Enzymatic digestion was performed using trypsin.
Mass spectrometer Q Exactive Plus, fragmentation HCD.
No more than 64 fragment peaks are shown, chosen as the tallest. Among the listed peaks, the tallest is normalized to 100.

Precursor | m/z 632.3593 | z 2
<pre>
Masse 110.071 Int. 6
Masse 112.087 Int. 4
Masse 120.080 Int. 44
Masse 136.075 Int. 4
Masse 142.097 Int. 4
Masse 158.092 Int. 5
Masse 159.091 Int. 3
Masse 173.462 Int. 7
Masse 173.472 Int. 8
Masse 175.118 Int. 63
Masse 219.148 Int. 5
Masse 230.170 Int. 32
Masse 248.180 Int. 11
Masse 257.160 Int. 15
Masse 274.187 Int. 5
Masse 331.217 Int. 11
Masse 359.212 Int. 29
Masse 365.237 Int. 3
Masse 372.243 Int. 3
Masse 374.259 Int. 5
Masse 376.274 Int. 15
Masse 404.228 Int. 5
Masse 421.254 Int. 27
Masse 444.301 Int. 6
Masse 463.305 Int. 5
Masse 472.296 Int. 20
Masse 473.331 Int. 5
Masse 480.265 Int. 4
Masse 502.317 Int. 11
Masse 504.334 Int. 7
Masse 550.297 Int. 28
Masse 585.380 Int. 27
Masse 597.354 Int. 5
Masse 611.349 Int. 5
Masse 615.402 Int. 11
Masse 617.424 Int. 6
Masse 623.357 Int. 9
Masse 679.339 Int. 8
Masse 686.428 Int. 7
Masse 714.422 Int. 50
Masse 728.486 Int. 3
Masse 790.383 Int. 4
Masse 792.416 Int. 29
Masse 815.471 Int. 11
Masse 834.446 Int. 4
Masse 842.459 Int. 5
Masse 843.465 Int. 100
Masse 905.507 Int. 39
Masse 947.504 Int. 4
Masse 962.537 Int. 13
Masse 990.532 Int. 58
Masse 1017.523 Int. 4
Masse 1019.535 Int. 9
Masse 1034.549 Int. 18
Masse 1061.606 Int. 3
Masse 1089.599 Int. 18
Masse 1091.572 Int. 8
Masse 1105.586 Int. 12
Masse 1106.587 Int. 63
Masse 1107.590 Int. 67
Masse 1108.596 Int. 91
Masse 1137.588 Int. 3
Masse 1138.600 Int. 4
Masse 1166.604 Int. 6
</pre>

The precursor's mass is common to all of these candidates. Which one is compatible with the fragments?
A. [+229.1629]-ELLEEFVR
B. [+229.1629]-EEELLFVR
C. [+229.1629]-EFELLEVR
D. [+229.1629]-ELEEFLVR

Option A.

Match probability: 99%
What each peak is: 112.087 (imm R-NH3) | 120.080 (imm F) | 158.092 (y1-NH3) | 175.118 (y1) | 230.170 (intact tag) | 257.160 (y2-NH3) | 274.187 (y2) | 331.217 (a1) | 359.212 (b1) | 404.228 (y3-NH3) | 421.254 (y3) | 444.301 (a2) | 472.296 (b2) | 550.297 (y4) | 585.380 (b3) | 623.357 (precursor-H2O²⁺) | 679.339 (y5) | 686.428 (a4) | 714.422 (b4) | 792.416 (y6) | 815.471 (a5) | 843.465 (b5) | 905.507 (y7) | 962.537 (a6) | 990.532 (b6) | 1061.606 (a7) | 1089.599 (b7)